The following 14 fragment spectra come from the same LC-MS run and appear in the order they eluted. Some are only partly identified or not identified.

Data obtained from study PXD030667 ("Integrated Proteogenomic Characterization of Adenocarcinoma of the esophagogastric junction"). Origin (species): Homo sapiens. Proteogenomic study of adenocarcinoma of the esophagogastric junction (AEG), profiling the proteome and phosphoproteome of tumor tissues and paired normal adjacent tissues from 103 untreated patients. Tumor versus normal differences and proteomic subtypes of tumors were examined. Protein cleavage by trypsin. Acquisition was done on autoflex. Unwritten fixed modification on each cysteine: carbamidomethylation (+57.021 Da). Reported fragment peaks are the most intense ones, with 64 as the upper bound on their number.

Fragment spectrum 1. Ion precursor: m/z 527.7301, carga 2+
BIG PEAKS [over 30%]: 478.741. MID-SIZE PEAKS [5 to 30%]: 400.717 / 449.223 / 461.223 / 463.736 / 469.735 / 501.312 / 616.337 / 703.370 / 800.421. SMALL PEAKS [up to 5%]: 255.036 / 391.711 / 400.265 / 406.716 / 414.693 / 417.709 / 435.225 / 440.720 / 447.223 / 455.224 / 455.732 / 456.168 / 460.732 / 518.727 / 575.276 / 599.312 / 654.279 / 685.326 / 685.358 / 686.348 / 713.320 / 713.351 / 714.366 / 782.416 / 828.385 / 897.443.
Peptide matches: {"SS(ph)PSDTRPK": 0.98}
Assigned peaks: 478.741: precursor-98(2+) | 703.370: y6 | 800.421: y7 | 501.312: y4 | 400.717: y7(2+) | 616.337: y5 | 435.225: y8-98(2+) | 456.168: b5-98 | 685.358: y6-18 | 713.320: b7-98 | 255.036: b2 | 391.711: y7-18(2+) | 686.348: y6-17 | 782.416: y7-18 | 400.265: y3 | 518.727: precursor-18(2+) | 599.312: y5-17

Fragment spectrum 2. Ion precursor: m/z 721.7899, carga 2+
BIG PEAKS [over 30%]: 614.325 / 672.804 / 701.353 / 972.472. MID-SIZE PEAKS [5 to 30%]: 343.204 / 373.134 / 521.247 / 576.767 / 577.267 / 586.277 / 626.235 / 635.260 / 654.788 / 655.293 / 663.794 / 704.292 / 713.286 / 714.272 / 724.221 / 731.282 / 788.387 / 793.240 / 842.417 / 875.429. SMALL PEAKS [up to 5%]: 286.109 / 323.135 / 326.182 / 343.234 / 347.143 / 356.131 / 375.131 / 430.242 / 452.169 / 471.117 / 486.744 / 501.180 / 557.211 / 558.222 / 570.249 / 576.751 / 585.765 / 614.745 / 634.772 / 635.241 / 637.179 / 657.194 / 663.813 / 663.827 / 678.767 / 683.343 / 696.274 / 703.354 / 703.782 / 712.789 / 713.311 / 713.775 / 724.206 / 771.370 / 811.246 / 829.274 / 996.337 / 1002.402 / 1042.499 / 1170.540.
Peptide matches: {"SSES(ph)PSSSPSSPAR": 0.98}
Assigned peaks: 672.804: precursor-98(2+) | 614.325: y6 | 701.353: y7 | 972.472: y10 | 713.286: precursor-17(2+) | 788.387: y8 | 521.247: y11-98(2+) | 343.204: y3 | 731.282: b8-98 | 373.134: b4-98 | 875.429: y9 | 724.221: b7-18 | 326.182: y3-17 | 771.370: y8-17 | 486.744: y10(2+) | 430.242: y4 | 585.765: y12-98(2+) | 811.246: b8-18 | 634.772: y12(2+) | 471.117: b4 | 1002.402: b11-98 | 712.789: precursor-18(2+) | 829.274: b8 | 637.179: b6-18 | 557.211: b6-98 | 1170.540: y12-98 | 683.343: y7-18 | 570.249: y11(2+)

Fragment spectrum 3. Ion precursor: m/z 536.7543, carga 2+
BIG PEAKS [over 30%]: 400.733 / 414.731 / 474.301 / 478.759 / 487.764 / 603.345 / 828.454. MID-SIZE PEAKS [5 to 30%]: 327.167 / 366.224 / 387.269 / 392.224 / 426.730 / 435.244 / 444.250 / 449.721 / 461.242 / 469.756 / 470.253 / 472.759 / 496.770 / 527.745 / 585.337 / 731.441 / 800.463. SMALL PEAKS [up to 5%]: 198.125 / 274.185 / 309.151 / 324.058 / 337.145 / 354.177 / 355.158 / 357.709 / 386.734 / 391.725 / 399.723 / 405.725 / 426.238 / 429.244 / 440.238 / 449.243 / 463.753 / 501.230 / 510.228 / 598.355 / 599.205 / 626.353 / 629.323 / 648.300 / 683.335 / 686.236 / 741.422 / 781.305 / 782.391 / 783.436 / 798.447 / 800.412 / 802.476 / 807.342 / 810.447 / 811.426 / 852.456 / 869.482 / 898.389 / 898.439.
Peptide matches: {"SSS(ph)KESLVR": 0.99}
Assigned peaks: 487.764: precursor-98(2+) | 603.345: y5 | 400.733: y7-98(2+) | 474.301: y4 | 731.441: y6 | 800.463: y7-98 | 585.337: y5-18 | 366.224: y6(2+) | 387.269: y3 | 527.745: precursor-18(2+) | 444.250: y8-98(2+) | 449.721: y7(2+) | 599.205: b5 | 501.230: b5-98 | 274.185: y2 | 898.439: y7 | 800.412: b8-98 | 898.389: b8 | 686.236: b6 | 781.305: b7-18 | 324.058: b3-18 | 357.709: y6-17(2+)

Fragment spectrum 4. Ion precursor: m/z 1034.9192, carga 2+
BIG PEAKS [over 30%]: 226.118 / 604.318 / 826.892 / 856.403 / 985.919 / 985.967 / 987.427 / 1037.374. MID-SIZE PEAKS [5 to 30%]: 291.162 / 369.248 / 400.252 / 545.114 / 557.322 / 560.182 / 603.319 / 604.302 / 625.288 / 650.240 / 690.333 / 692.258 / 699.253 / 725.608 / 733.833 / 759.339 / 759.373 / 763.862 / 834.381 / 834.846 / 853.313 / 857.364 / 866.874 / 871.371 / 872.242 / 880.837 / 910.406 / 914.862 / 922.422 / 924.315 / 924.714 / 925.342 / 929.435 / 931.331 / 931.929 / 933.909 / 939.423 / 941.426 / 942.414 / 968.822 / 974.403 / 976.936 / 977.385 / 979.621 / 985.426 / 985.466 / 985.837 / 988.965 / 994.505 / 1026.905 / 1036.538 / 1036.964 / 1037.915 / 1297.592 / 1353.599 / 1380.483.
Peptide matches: {"T(ph)CSDGGPSSELAHSPTNSGK": 0.50, "TCSDGGPSSELAHS(ph)PTNSGK": 0.05}
Assigned peaks under the best match: 985.919: precursor-98(2+) | 560.182: b6-98 | 291.162: y3 | 1297.592: y13-17 | 880.837: b17-18(2+) | 603.319: y6 | 690.333: y7 | 994.505: y10-17

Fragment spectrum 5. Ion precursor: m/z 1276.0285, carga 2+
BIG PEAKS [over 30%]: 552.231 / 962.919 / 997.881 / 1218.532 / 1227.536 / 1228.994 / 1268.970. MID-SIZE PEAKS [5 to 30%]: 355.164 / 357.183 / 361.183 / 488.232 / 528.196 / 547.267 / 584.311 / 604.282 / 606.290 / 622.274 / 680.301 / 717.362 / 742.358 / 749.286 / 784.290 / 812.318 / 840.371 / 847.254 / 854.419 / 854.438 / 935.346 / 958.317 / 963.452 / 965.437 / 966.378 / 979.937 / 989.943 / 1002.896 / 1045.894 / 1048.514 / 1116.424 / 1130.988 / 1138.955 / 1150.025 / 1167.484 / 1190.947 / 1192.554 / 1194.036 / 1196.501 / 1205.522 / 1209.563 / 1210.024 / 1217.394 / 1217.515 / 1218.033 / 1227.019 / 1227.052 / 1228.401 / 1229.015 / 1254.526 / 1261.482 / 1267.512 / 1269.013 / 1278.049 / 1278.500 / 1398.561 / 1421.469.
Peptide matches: {"SSTPSS(ph)PTGTSSSDSGGHHIGWGER": 0.40, "S(ph)STPSSPTGTSSSDSGGHHIGWGER": 0.10, "SS(ph)TPSSPTGTSSSDSGGHHIGWGER": 0.10, "SST(ph)PSSPTGTSSSDSGGHHIGWGER": 0.10}
Assigned peaks under the best match: 962.919: y19(2+) | 1002.896: b21(2+) | 604.282: y5 | 1267.512: precursor-17(2+) | 1192.554: y11 | 854.419: y7 | 355.164: b4-18 | 1227.052: precursor-98(2+) | 547.267: y4 | 1048.514: y9 | 361.183: y3 | 717.362: y6

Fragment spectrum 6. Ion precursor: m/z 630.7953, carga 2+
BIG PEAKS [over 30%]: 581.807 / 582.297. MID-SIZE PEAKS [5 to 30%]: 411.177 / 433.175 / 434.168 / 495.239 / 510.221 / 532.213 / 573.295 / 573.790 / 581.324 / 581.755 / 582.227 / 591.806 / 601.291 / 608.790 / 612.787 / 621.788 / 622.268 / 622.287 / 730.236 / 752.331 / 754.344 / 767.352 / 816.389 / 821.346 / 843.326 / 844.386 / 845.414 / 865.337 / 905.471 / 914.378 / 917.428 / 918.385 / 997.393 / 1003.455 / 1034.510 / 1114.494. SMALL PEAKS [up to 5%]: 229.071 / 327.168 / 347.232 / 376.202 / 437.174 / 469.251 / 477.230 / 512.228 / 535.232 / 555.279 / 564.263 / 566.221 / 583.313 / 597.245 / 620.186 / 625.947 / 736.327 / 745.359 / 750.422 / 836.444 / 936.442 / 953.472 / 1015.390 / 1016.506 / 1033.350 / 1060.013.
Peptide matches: {"KES(ph)SSMLATVK": 0.65, "KESSS(ph)MLATVK": 0.15, "KESS(ph)SMLATVK": 0.15}
Assigned peaks under the best match: 581.807: precursor-98(2+) | 622.287: precursor-17(2+) | 1034.510: y10-98 | 843.326: b7 | 1003.455: y9 | 621.788: precursor-18(2+) | 905.471: y9-98 | 730.236: b6 | 914.378: b8 | 917.428: b9-98 | 1114.494: b10 | 816.389: b8-98 | 997.393: b9-18 | 745.359: b7-98 | 347.232: y3 | 327.168: b3-98 | 1016.506: b10-98 | 836.444: y8

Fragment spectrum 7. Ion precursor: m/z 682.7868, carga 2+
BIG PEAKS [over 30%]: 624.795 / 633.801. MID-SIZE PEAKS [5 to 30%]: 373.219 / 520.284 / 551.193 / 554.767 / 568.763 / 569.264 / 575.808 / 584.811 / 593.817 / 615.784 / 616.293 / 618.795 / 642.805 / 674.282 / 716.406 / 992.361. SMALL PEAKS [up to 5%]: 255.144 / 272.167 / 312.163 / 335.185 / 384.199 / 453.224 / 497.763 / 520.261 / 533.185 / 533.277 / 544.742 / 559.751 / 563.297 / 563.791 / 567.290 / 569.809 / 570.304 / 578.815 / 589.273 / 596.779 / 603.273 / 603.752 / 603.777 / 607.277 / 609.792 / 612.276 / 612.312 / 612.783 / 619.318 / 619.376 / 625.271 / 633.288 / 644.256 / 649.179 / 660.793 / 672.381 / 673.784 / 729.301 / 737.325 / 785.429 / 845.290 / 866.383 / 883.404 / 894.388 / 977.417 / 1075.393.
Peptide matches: {"ASS(ph)RS(ph)PVFTPR": 0.95}
Assigned peaks: 633.801: precursor-98(2+) | 716.406: y6 | 520.284: y4 | 373.219: y3 | 554.767: y9-98(2+) | 674.282: precursor-17(2+) | 551.193: b5-98 | 992.361: b8 | 673.784: precursor-18(2+) | 520.261: y8(2+) | 845.290: b7 | 649.179: b5 | 603.752: y9(2+) | 894.388: b8-98 | 883.404: y7 | 272.167: y2 | 866.383: y7-17 | 785.429: y7-98 | 1075.393: b9-18 | 384.199: b4-98 | 255.144: y2-17

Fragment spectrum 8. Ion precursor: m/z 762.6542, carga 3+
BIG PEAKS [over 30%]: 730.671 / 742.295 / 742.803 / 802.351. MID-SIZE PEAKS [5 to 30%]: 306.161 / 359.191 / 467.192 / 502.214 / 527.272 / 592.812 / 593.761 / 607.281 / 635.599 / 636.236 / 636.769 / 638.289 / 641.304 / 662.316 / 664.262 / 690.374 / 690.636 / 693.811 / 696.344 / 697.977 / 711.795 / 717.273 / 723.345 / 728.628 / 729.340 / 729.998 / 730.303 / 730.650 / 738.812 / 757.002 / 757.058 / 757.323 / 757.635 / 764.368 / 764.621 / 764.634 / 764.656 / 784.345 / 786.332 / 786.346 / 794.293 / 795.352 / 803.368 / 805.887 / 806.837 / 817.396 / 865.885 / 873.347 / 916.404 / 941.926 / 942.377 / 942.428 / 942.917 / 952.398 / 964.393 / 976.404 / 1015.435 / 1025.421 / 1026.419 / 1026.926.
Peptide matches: {"VHS(ph)PSGAVEECHVSELEPDK": 0.90}
Assigned peaks: 942.428: y17(2+) 13C | 817.396: y7 | 964.393: b17(2+) | 729.998: precursor-98(3+) | 941.926: y17(2+) | 636.769: b12-98(2+) | 359.191: y3 | 1025.421: y18(2+) | 527.272: y9(2+) | 607.281: y10(2+) | 757.002: precursor-17(3+) | 306.161: b3-98

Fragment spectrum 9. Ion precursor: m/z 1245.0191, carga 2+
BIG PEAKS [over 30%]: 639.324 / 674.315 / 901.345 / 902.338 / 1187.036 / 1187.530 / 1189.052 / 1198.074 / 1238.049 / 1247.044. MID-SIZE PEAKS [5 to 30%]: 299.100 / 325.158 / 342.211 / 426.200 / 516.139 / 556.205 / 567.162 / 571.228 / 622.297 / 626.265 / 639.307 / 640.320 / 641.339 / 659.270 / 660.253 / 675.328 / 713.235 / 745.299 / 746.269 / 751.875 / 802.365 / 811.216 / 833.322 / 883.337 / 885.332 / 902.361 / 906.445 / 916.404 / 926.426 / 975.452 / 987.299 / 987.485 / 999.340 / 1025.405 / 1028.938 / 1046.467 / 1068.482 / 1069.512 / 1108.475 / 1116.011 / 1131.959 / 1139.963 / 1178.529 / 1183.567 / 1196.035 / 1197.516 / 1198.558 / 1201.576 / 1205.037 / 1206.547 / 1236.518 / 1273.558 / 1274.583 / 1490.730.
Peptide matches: {"TATCHSSSS(ph)PPIDAASAEPYGFR": 0.55, "TATCHSSS(ph)SPPIDAASAEPYGFR": 0.25}
Assigned peaks under the best match: 901.345: b9-98 | 639.324: y5 | 571.228: b5 | 1236.518: precursor-17(2+) | 1490.730: y14 | 1196.035: precursor-98(2+) | 926.426: y8 | 745.299: b7 | 622.297: y5-17 | 916.404: y17(2+) | 999.340: b9 | 1108.475: y20(2+)

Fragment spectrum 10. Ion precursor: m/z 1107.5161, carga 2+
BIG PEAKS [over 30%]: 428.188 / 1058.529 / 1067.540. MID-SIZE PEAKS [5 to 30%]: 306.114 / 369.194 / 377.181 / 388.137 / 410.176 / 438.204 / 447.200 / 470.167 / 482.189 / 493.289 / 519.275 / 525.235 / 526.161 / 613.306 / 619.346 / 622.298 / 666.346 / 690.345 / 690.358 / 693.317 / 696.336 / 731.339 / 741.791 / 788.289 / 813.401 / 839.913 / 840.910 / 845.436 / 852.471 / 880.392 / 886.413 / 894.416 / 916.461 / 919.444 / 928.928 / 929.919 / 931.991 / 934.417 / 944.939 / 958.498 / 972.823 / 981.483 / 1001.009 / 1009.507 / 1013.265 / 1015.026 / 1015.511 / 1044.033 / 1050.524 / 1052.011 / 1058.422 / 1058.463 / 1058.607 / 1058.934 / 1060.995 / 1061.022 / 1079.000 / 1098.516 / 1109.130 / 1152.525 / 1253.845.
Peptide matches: {"DRSS(ph)PPPGYIPDELHQVAR": 0.85, "DRS(ph)SPPPGYIPDELHQVAR": 0.05}
Assigned peaks under the best match: 1058.529: precursor-98(2+) | 428.188: b4-98 | 526.161: b4 | 852.471: y7 | 1001.009: y18-98(2+) | 525.235: b5-98 | 622.298: b6-98 | 886.413: b16-98(2+) | 1098.516: precursor-18(2+) | 919.444: y16-18(2+) | 690.358: y12-18(2+)

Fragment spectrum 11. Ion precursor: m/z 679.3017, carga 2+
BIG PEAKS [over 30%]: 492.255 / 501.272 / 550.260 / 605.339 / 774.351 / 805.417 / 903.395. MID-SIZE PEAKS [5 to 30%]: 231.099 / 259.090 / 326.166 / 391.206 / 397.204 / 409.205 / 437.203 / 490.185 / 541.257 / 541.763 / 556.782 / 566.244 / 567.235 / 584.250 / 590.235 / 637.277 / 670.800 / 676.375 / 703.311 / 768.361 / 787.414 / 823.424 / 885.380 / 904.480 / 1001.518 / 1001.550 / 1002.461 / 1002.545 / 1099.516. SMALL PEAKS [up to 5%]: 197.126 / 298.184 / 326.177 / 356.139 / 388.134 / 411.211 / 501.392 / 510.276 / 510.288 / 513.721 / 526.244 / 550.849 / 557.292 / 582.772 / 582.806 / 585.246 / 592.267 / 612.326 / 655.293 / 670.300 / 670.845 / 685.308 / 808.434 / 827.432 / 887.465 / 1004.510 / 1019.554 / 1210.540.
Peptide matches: {"EEPVEALTFS(ph)R": 0.95}
Assigned peaks: 550.260: y9(2+) | 501.272: y9-98(2+) | 805.417: y7-98 | 903.395: y7 | 774.351: y6 | 605.339: y5-98 | 492.255: y4-98 | 1099.516: y9 | 703.311: y5 | 676.375: y6-98 | 391.206: y3-98 | 637.277: b6-18 | 1002.461: y8 | 590.235: y4 | 885.380: y7-18 | 904.480: y8-98 | 437.203: b4-18 | 1001.550: y9-98 | 397.204: internal PVEA | 231.099: a2 | 670.800: precursor-17(2+) | 566.244: b5-18 | 584.250: b5 | 541.257: y9-18(2+) | 259.090: b2 | 510.288: internal PVEAL | 670.300: precursor-18(2+) | 356.139: b3 | 685.308: y5-18 | 197.126: internal PV | 655.293: b6 | 1210.540: y10-18

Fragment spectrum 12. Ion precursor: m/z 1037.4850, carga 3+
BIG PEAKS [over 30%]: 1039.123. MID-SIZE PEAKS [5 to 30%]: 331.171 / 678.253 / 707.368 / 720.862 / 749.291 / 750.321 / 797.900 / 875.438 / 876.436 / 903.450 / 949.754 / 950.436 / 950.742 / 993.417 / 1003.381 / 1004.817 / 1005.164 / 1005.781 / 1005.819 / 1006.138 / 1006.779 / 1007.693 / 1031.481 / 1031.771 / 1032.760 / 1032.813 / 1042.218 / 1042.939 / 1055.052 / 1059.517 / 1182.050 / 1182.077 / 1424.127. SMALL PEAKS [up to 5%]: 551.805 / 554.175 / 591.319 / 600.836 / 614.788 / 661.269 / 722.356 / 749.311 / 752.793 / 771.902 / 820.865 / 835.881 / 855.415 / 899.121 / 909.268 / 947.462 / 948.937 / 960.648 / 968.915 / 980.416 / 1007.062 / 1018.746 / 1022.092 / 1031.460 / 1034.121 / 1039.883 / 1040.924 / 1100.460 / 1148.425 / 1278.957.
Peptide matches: {"RAES(ph)PGAPFPGASGPGPGPGAGMDGPGASAVVVR": 0.60}
Assigned peaks: 993.417: b9 | 1059.517: y25(2+) | 1031.481: precursor-18(3+) | 797.900: y18(2+) | 750.321: b16-17(2+) | 749.291: b7 | 720.862: y16(2+) | 903.450: y21(2+) | 1004.817: precursor-98(3+) | 678.253: b6 | 835.881: b18(2+)

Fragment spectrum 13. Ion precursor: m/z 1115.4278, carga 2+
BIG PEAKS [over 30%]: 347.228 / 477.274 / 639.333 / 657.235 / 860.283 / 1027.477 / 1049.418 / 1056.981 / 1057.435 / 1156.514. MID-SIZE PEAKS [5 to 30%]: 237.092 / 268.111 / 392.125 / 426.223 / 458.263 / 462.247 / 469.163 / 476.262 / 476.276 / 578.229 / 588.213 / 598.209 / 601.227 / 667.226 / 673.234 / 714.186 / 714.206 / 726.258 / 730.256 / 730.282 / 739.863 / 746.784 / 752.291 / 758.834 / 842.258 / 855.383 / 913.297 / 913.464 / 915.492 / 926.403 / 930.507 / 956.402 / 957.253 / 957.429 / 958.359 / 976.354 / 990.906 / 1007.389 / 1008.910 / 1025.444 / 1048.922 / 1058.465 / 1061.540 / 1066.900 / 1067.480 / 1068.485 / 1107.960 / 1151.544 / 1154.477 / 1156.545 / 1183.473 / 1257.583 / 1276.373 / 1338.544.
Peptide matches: {"DSSS(ph)QENM(ox)VEDCLYETVK": 0.50, "DSS(ph)SQENM(ox)VEDCLYETVK": 0.25, "DS(ph)SSQENM(ox)VEDCLYETVK": 0.15}
Assigned peaks under the best match: 639.333: y5 | 1027.477: y8 | 1156.514: y9 | 347.228: y3 | 1049.418: y17-17(2+) | 476.276: y4 | 458.263: y4-18 | 976.354: b9-98 | 758.834: y12(2+) | 714.206: b6 | 957.253: b8-18 | 1048.922: y17-18(2+) | 730.256: b7-98

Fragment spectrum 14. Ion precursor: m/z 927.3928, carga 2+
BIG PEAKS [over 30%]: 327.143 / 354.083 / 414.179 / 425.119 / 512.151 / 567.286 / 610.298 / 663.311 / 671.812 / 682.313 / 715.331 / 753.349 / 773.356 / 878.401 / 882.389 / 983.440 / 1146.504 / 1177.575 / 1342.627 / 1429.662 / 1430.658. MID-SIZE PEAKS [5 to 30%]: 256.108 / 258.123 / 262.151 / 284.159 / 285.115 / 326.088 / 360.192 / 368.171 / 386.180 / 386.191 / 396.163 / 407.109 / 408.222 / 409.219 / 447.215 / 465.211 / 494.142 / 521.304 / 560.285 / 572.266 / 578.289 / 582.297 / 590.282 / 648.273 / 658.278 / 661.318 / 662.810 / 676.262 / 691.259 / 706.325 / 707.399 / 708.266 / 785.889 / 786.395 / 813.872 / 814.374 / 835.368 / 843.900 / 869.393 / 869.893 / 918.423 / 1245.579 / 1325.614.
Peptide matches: {"S(ph)WASPVYTEADGTFSR": 0.99}
Assigned peaks: 414.179: b4-98 | 1146.504: y10 | 983.440: y9 | 1342.627: y12 | 878.401: precursor-98(2+) | 882.389: y8 | 753.349: y7 | 671.812: y12(2+) | 354.083: b2 | 567.286: y5 | 425.119: b3 | 715.331: y13(2+) | 1430.658: y13 13C | 327.143: b3-98 | 682.313: y6 | 773.356: b7-98 | 1429.662: y13 | 512.151: b4 | 610.298: b6-98 | 663.311: y12-17(2+) | 256.108: b2-98 | 326.088: a2 | 360.192: internal PVY | 409.219: y3 | 590.282: internal PVYTE | 262.151: y2 | 494.142: b4-18 | 708.266: b6 | 284.159: internal SPV | 1245.579: y11 | 407.109: b3-18 | 258.123: internal WA | 662.810: y12-18(2+) | 843.900: y15(2+) | 835.368: y15-17(2+) | 661.318: internal PVYTEA | 706.325: y13-18(2+) | 1325.614: y12-17